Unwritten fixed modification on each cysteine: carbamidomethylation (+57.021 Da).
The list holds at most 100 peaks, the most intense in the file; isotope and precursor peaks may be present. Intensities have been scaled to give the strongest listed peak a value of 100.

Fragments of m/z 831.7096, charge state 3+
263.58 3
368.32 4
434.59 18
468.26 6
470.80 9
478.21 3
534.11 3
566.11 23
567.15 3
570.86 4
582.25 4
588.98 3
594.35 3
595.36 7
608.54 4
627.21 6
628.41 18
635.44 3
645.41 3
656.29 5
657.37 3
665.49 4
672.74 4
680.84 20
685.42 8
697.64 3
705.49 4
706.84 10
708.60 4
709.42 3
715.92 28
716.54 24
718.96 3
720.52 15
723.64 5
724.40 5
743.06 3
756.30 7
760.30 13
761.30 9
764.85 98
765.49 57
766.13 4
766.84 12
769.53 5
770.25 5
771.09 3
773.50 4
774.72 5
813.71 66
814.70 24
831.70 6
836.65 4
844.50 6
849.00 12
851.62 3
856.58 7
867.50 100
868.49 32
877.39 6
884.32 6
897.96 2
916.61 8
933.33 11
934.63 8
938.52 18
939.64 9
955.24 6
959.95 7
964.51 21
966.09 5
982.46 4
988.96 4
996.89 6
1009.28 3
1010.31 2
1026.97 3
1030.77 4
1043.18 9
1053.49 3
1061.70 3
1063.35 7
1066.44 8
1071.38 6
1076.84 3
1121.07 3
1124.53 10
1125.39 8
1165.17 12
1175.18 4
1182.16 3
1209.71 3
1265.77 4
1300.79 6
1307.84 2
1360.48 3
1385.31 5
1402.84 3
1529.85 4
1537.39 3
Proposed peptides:
1. GGS(ph)AGRPAAEGAS(ph)PTGAAPAAPEGVVK | 50%
2. GGSAGRPAAEGAS(ph)PT(ph)GAAPAAPEGVVK | 35%
3. GGS(ph)AGRPAAEGASPT(ph)GAAPAAPEGVVK | 15%
The peaks do not settle the modification site.
Neutral mass: 2492.107 Da
Explained peaks, assuming the first:
434.59,y9^2
468.26,b6-98
566.11,b6
567.15,b6+i
628.41,y6
665.49,b15-98^2
716.54,y15^2
764.85,b18-98^2
813.71,b18^2 or b19-98^2
849.00,b20-98^2
867.50,y9
868.49,y9+i
884.32,b21-98^2
897.96,b20^2
933.33,b21^2 or b22-98^2
938.52,y10
939.64,y10+i
964.51,y21^2 or b12-98
1066.44,y12
1124.53,b25^2
1165.17,b26-18^2

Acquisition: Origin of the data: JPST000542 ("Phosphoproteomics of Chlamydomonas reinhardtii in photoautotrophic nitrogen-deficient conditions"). Experimental condition: organism: Chlamydomonas reinhardtii; material: cells; genotype: tar1-1 mutant; medium: photoautotrophic, nitrogen-deficient, air with 5% CO2. enzyme=trypsin. Acquisition was done on LTQ Orbitrap. Low-resolution MS/MS; allow 0.5 m/z on fragment masses.